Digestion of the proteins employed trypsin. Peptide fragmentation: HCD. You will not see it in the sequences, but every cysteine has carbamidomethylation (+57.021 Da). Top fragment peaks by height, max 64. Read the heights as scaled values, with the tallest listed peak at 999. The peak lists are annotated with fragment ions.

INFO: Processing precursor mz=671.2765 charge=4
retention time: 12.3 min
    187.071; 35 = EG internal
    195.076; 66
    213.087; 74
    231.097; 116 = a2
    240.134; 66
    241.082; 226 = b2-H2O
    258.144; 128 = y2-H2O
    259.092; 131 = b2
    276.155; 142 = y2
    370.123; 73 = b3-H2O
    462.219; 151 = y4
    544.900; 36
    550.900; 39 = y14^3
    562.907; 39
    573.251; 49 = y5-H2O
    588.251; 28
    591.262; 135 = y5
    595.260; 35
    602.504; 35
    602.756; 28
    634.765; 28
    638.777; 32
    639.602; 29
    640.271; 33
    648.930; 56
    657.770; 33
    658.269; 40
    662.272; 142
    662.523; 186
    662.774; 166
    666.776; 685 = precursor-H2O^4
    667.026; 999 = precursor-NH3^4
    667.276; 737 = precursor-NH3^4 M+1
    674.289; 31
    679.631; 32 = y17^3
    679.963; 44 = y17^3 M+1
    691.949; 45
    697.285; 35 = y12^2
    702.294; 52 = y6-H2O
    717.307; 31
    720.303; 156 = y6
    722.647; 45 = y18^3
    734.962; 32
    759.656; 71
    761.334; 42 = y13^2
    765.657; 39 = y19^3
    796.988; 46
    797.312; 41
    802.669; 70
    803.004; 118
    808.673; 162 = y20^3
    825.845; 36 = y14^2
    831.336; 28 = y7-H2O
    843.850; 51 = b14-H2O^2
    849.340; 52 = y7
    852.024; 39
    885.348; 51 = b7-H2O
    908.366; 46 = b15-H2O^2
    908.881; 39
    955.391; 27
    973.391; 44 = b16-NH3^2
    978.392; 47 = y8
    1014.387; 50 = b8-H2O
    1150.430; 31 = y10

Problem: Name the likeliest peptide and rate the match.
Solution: EEEEEKEEEKDKGDEEEEGEEK [0.99]

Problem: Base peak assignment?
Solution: What appears at m/z 667.026 is precursor-NH3^4, namely the whole peptide after loss of ammonia.